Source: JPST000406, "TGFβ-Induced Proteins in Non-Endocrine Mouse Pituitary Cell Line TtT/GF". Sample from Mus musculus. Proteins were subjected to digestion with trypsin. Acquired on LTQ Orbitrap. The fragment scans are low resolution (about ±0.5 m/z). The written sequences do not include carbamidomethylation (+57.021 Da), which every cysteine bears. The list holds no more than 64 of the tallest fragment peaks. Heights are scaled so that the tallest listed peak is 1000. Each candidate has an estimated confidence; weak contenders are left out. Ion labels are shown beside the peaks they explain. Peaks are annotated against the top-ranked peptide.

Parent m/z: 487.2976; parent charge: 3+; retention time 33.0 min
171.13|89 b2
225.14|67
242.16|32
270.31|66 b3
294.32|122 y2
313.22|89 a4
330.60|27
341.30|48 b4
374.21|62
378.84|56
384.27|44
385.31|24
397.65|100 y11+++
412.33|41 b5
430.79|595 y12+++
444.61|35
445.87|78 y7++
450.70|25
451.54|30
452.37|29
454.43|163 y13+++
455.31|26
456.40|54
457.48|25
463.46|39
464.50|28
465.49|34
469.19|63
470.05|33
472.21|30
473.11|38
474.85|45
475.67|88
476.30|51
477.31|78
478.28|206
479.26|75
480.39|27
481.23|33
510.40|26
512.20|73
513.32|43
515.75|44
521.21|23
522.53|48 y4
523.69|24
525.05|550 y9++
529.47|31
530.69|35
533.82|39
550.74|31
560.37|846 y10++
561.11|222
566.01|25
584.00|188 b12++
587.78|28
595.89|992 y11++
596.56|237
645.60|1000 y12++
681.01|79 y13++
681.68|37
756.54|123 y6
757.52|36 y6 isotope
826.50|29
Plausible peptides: {"VAVAAASK(+6)PHVEIR(+6)": 0.99}
Elemental formula: C52[13C]12H110N20O18 | Precursor mass error: +0.0 ppm | Share of listed intensity explained: 69% | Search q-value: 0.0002 | Measured neutral mass: 1458.871 Da